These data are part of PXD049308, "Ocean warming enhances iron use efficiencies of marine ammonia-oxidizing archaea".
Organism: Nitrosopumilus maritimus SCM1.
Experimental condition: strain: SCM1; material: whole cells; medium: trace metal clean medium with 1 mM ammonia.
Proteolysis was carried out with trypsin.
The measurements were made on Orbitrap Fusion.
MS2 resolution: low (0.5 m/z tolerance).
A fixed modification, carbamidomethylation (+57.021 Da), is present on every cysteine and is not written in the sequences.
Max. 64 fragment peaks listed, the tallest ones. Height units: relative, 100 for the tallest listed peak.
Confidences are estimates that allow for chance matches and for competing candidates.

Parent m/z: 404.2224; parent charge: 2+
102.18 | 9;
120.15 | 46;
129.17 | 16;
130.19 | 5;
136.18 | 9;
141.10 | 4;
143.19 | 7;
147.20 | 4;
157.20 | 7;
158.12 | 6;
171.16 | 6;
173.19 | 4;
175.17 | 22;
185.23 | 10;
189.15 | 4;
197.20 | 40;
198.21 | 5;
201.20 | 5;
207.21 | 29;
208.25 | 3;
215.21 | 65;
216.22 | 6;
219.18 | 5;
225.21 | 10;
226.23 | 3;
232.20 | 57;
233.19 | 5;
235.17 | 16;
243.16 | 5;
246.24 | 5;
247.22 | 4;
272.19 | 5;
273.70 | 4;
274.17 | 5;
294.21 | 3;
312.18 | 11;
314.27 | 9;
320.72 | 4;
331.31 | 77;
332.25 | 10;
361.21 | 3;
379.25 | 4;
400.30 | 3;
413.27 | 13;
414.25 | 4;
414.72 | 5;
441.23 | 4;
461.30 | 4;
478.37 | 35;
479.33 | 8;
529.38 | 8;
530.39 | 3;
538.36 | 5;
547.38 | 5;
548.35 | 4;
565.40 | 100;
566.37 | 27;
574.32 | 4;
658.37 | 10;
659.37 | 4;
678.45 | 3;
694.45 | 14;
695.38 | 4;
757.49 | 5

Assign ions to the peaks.
175.17: y1 +R; 232.20: y2 +G; 331.31: y3 +V; 478.37: y4 +F; 565.40: y5 +S; 678.45: y6 +L; 243.16: b2 +EL; 157.20: y1-H2O; 314.27: y3-NH3; 461.30: y4-NH3; 547.38: y5-H2O; 225.21: b2-H2O; 312.18: b3-H2O; 102.18: a1; 215.21: a2; 120.15: imm(F); 479.33: y4 isotope; 566.37: y5 isotope

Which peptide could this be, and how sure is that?
ELSFVGR (firm, 99%)

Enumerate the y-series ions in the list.
y1, y2, y3, y4, y5 and y6.

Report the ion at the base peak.
m/z: 565.40 | Ion: y5 | Description: the last 5 residues (SFVGR), charge 1+

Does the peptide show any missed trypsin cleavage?
No, none.

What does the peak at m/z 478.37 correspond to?
m/z 478.37 represents y4, namely the last 4 residues (FVGR), charge 1+.